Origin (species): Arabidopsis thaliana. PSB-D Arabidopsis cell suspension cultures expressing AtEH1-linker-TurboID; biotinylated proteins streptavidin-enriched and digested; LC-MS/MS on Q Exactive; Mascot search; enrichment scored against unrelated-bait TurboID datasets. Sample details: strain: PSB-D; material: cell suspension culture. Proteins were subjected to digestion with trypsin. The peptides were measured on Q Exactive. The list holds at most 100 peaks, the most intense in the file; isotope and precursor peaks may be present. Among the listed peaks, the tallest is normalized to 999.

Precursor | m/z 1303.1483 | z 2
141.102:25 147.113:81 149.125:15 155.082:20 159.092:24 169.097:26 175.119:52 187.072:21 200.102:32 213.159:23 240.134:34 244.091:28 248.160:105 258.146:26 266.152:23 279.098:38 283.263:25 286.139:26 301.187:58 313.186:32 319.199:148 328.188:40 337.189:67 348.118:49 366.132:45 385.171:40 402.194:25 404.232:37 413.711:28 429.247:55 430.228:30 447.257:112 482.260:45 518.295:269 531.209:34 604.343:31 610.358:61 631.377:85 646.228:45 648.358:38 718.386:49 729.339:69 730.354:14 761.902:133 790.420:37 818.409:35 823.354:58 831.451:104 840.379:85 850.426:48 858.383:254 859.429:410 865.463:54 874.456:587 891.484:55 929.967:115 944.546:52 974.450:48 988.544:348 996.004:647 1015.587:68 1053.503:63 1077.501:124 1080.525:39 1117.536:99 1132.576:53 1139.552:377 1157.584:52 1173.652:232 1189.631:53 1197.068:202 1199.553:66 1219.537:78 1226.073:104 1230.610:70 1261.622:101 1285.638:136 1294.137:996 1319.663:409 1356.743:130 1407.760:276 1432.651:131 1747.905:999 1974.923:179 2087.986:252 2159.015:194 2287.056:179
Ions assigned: 147.113 y1 +K; 248.160 y2 +T; 319.199 y3 +A; 447.257 y4 +Q; 518.295 y5 +A; 631.377 y6 +I; 831.451 y8 +AE; 944.546 y9 +L; 1015.587 y10 +A; 1173.652 y12 +GT; 1407.760 y14 +PH; 1747.905 y17 +PWG; 874.456 y17++; 996.004 y19++ +NE; 1053.503 y20++ +D; 1139.552 y22++ +AT; 1197.068 y23++ +D; 213.159 b2 +VL; 328.188 b3 +D; 729.339 b7; 858.383 b8 +E; 1432.651 b13; 1974.923 b19; 2087.986 b20 +I; 2159.015 b21 +A; 2287.056 b22 +Q; 301.187 y3-H2O; 429.247 y4-H2O; 430.228 y4-NH3; 865.463 y17-H2O++; 929.967 y18-H2O++; 482.260 b5-H2O; 840.379 b8-H2O; 1294.137 parent-H2O++; 155.082 int GP; 187.072 int DA; 200.102 int AQ; 244.091 int NE; 313.186 int IAQ; 159.092 immonium W
Peptide candidates:
1) VLDATDNEPWGPHGTALAEIAQATK 99%
Modifications: none; Elemental formula: C114H177N31O39; Monoisotopic mass: 2604.2820 Da; Precursor mass error: +0.0 ppm; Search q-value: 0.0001; Stretches of unproven order: V1-L2, A4-T5, P9-G11, P12-H13, G14-T15, A18-E19